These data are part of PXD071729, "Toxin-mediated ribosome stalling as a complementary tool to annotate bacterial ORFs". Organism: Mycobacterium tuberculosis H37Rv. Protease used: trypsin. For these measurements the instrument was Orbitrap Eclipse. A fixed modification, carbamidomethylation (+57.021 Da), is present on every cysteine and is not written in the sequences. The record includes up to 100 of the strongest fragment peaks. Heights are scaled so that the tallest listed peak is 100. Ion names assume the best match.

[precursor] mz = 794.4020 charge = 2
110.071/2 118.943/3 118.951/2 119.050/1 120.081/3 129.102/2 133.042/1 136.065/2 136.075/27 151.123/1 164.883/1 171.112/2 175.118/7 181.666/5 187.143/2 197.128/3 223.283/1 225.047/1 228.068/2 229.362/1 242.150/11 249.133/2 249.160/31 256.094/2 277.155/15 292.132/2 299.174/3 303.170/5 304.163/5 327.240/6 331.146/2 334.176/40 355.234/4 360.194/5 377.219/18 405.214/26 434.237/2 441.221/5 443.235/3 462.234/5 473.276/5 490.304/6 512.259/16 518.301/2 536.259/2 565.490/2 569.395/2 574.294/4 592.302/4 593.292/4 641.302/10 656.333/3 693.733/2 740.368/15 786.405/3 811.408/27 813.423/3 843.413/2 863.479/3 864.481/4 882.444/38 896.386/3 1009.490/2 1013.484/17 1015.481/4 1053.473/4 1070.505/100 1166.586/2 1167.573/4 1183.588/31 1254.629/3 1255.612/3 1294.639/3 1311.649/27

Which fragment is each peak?
175.118: y1+ | 304.163: y2+ | 441.221: y3+ | 512.259: y4+ | 641.302: y5+ | 740.368: y6+ | 811.408: y7+ | 882.444: y8+ | 1013.484: y9+ | 1070.505: y10+ | 1183.588: y11+ | 592.302: y11++ | 1254.629: y12+ | 1311.649: y13+ | 656.333: y13++ | 277.155: b2+ | 334.176: b3+ | 405.214: b4+ | 518.301: b5+ | 1053.473: y10-NH3+ | 249.160: a2+ | 377.219: a4+ | 490.304: a5+ | 171.112: int LG | 242.150: int LGA | 299.174: int GAIG | 331.146: int GMAA | 355.234: int LGAI | 110.071: imm. H | 136.075: imm. Y

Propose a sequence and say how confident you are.
#1 YLGAIGMAAVEAHER - 99%

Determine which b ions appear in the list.
b2, b3, b4 and b5.

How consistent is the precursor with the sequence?
We calculate m/z 794.4010, so the error is +1.2 ppm.